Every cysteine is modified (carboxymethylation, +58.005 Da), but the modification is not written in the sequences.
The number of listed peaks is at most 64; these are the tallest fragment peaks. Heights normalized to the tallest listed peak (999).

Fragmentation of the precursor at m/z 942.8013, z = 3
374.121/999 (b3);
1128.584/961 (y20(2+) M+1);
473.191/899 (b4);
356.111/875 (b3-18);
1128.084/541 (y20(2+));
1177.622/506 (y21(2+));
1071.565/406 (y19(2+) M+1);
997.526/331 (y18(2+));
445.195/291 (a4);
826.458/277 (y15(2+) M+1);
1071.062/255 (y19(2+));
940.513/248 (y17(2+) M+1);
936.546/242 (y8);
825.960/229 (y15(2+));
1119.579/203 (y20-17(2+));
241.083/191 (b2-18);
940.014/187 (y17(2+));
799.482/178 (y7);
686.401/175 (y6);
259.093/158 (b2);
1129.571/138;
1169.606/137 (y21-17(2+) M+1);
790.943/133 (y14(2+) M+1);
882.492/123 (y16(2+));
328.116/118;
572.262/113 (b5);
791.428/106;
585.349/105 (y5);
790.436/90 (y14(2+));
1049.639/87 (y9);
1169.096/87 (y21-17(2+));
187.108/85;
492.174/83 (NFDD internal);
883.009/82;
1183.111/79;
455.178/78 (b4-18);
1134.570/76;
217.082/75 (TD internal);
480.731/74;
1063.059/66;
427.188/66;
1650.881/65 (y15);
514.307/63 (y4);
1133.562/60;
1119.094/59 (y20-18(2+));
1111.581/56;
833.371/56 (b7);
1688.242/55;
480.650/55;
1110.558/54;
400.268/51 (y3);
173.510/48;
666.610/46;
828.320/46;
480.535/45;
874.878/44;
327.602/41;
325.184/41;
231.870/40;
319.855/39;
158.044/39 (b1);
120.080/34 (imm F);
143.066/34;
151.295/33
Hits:
- (fo)-ETDVVNFDDIASSENLLHLTANRPK (confidence 90%)
Formula: C121H192N34O44
Monoisotopic mass: 2825.3832 Da
Error: -0.4 ppm
Organism: Homo sapiens
Measured neutral mass: 2825.382 Da
Residues the ladder does not order: S12-L16, R23-K25

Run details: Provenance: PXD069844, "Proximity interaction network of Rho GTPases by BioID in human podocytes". The sample material stems from Homo sapiens. Sample conditions: material: immortalized podocytes, streptavidin pulldown; treatment: BioID bait Cdc42; genotype: wild type. Digestion protease: trypsin. The peptides were measured on Orbitrap Fusion.